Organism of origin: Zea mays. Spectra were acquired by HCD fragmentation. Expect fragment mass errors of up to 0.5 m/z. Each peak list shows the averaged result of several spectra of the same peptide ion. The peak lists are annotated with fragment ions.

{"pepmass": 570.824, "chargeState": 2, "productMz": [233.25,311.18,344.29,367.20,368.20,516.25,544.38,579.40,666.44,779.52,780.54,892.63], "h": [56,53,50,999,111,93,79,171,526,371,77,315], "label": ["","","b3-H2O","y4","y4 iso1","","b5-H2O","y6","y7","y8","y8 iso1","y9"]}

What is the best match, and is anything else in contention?
TFLLSLVGPGH, probability 99%

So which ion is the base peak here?
m/z 367.20 = y4; the last 4 residues (GPGH), charge 1+.

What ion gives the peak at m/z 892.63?
Peak at m/z 892.63, assigned y9: the last 9 residues (LLSLVGPGH), charge 1+.

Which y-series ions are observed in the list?
y4, y6, y7, y8 and y9.